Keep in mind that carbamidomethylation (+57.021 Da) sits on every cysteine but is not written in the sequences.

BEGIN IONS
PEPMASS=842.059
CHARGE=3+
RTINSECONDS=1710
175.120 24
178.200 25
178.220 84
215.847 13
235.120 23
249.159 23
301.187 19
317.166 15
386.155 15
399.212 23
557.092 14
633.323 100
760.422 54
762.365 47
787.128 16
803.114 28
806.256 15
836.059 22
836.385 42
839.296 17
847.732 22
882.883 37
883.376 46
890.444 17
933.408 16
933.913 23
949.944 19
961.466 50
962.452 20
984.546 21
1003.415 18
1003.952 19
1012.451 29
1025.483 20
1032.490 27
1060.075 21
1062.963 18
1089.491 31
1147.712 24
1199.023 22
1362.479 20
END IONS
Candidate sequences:
1) KATTVTGTPCQEW(diox)AAQEPHSHR (prob. 35%)
Precursor neutral mass: 2523.155 Da
Identified fragments: 633.323 is y5+ | 760.422 is b8+ | 961.466 is y8+ | 762.365 is y6+ | 836.385 is prec-NH3+++ | 882.883 is y14++ | 1012.451 is y17++ | 1032.490 is y9+ | 175.120 is y1+ | 235.120 is internal PH | 399.212 is y3+ | 933.913 is y15++ M+1 | 836.059 is prec-H2O+++ | 301.187 is b3+ | 933.408 is y15++ | 317.166 is y5++

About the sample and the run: Sample organism: Macaca mulatta. The sample: material: depleted plasma; health: cortical injury of primary motor cortex; time: 14 days after injury (before second infusion). Digest: trypsin. Spectra were acquired by HCD fragmentation; the instrument was Orbitrap Fusion Lumos.